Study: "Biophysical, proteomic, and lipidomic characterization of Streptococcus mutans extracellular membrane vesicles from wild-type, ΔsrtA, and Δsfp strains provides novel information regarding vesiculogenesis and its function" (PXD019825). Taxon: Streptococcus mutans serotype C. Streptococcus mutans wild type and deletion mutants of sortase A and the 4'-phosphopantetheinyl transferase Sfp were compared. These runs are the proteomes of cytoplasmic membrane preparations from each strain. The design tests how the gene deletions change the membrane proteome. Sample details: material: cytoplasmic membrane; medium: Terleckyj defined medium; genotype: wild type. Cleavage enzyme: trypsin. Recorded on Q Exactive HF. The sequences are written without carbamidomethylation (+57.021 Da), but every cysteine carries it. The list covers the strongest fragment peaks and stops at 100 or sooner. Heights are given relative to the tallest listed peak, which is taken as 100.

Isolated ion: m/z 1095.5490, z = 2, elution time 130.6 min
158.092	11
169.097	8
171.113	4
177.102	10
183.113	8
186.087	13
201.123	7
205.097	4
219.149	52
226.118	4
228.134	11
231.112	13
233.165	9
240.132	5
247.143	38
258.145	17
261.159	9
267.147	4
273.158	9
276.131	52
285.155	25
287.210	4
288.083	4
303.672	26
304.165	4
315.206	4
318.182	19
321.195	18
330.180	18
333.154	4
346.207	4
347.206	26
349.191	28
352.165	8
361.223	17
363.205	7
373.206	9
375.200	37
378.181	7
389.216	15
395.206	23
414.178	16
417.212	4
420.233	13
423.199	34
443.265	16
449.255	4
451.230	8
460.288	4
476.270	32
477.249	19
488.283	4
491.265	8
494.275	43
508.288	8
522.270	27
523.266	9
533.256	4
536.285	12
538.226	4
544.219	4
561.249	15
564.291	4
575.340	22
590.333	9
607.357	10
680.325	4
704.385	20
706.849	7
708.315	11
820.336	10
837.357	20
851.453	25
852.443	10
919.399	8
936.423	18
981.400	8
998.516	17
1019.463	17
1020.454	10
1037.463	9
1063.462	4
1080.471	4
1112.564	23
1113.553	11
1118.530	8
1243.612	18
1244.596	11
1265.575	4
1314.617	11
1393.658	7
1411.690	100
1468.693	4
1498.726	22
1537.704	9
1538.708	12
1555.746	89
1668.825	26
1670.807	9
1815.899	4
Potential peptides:
* FVAGFIGSPAMNFFEVTVEK (99%)
PTMs: none; Molecular formula: C104H152N22O28S; Calculated monoisotopic mass: 2189.0867 Da; Precursor error: -1.5 ppm; Bond coverage: 15 of 19; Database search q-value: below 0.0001; Protein: Sn-glycerol-3-phosphate ABC transporter ATP-binding protein UgpC (ugpC, A0AAX1K3J9); Protein's organism: Streptococcus mutans; Observed mass: 2189.083 Da
Interpreted peaks:
internal PA	169.10
internal VA	171.11
internal GF-CO	177.10
internal VT-H2O	183.11
internal VT	201.12
internal GF	205.10
a2	219.15
internal VAG	228.13
internal FI-CO	233.17
b2	247.14
y2-H2O	258.15
internal FI	261.16
b3	318.18
a4	347.21
b4	375.20
internal AGFI	389.22
internal PAMN	414.18
y4	476.27
a5	494.28
b5	522.27
internal NFFE	538.23
internal PAMNF	561.25
y5	575.34
y6	704.39
internal PAMNFF	708.32
y7	851.45
y8	998.52
y9	1112.56
y10	1243.61
y12	1411.69
b14-H2O	1468.69
y13	1498.73
y14-NH3	1538.71
y14	1555.75
y15	1668.83
b17	1815.90